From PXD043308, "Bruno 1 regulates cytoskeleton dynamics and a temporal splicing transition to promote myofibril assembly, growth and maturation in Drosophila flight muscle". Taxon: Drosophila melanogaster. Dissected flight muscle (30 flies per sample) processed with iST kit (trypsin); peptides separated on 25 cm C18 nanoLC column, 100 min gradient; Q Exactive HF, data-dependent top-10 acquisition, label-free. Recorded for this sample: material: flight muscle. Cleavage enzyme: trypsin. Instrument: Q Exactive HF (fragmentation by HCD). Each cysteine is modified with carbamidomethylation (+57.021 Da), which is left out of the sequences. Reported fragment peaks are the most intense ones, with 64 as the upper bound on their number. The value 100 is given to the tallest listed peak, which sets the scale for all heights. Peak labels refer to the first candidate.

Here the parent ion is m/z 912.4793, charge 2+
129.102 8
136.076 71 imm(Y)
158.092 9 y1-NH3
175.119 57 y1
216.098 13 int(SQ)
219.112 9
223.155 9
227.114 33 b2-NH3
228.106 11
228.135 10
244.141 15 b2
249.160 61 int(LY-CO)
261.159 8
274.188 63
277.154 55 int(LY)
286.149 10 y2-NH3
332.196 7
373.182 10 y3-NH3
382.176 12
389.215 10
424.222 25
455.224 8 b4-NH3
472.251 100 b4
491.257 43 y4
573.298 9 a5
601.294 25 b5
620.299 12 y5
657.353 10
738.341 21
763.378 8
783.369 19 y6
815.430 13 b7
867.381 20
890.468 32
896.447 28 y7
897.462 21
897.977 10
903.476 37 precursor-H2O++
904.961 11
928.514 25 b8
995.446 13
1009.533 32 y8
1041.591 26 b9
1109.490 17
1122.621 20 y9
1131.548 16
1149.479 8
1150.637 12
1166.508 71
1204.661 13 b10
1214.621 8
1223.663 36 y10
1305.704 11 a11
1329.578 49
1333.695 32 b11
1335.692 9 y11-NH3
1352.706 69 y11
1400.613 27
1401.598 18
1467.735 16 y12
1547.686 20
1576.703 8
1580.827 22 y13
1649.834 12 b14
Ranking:
1. SRLDETIILYETSQR (0.99)
Elemental formula: C78H130N22O28
Monoisotopic mass: 1822.9425 Da
Mass error: +0.9 ppm
Intensity explained: 63%
Bonds covered: 11 of 14
Source protein: Paramyosin, long form (Prm, P35415)
Protein's organism: Drosophila melanogaster
Order taken from the database: S1-R2, T12-Q14